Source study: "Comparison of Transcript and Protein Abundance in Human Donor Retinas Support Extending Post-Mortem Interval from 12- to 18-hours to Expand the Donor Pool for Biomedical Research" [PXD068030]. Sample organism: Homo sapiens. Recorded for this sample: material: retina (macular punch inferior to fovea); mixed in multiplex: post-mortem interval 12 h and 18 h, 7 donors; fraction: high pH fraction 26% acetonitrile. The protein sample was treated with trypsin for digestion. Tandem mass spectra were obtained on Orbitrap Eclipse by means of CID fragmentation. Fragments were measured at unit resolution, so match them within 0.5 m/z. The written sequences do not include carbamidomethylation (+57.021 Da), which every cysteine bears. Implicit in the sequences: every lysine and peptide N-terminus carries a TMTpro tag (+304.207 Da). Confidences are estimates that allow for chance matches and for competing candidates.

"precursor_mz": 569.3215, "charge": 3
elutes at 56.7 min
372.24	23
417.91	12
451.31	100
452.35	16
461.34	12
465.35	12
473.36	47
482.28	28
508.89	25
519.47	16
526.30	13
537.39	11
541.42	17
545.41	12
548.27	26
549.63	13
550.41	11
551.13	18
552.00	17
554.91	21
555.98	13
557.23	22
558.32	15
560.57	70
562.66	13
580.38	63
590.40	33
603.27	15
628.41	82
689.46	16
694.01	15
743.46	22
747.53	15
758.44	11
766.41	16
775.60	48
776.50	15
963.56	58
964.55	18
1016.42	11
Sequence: ISLESEYEK
Reliability: near certain, 99%
Calculated monoisotopic mass: 1704.9431 Da
Error: -0.3 ppm
Bonds covered: 5 of 8
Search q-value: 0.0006
Protein: Cytochrome c oxidase assembly protein COX16 homolog, mitochondrial (COX16, Q9P0S2)
Organism: Homo sapiens
Neutral mass: 1704.943 Da
Order taken from the database: I1-E4
Peak assignments:
y(3)^2 372.24
b(5)^2 417.91
y(1) 451.31
y(1) 13C 452.35
b(6)-H2O^2 473.36
b(6)^2 482.28
b(7)-H2O^2 554.91
y(2) 580.38
a(3) 590.40
b(8)^2 628.41
y(3) 743.46
b(4) 747.53
b(6) 963.56
b(6) 13C 964.55